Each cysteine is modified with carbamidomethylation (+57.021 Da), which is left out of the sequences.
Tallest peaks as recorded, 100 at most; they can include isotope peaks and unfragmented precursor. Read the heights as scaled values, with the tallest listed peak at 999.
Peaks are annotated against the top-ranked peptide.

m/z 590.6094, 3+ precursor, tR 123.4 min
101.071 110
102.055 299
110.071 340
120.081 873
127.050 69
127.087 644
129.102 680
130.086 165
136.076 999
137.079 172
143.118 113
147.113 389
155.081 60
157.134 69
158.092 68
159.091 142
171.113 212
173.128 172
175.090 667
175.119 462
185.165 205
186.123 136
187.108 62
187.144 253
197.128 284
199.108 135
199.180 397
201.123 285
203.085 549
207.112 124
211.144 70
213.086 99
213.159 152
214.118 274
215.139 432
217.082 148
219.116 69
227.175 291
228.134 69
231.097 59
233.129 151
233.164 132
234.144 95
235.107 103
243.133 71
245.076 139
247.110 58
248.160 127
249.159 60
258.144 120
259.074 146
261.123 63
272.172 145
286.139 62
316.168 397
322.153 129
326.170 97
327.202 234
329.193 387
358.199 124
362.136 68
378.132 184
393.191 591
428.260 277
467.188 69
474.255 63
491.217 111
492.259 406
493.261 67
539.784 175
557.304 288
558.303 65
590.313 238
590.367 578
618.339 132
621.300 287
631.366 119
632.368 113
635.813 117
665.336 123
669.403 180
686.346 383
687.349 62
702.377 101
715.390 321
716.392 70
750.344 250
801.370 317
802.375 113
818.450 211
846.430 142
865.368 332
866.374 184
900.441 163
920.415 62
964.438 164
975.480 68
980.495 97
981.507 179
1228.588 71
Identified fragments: 175.119 (y1), 322.153 (y2), 393.191 (y3), 492.259 (y4), 621.300 (y5), 750.344 (y6), 865.368 (y7), 964.438 (y8), 203.085 (b2), 316.168 (b3), 158.092 (y1-NH3), 329.193 (y3-CH4SO), 428.260 (y4-CH4SO), 557.304 (y5-CH4SO), 686.346 (y6-CH4SO), 801.370 (y7-CH4SO), 900.441 (y8-CH4SO), 175.090 (a2), 362.136 (int(M[Oxidation]VD)), 378.132 (int(TEM[Oxidation])), 491.217 (int(LTEM[Oxidation])), 102.055 (imm E), 493.261 (y4 iso1), 558.303 (y5-CH4SO iso1), 687.349 (y6-CH4SO iso1), 802.375 (y7-CH4SO iso1), 866.374 (y7 iso1)
Peptide call: AMLLTEM[Oxidation]VDEEVAM[Oxidation]R
Certainty: 99%
Competing matches: none close
Formula: C72H124N18O27S3
Precursor mass error: +1.0 ppm
Explained intensity: 34%
Backbone bonds with an ion: 10 of 14
Precursor neutral mass: 1768.806 Da

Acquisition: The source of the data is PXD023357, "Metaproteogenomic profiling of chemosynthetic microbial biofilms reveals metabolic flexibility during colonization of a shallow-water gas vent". Conditions of this sample: organism: microbial mat metagenome (Epsilon- and Gammaproteobacteria); material: filamentous microbial biofilm; setting: shallow-water marine gas vent, about 3 m depth; extract: total protein, Laemmli buffer and urea, in-gel trypsin digest; method: label-free nanoLC-MS/MS, C18, Q Exactive HF, data-dependent acquisition. Proteolysis was carried out with trypsin.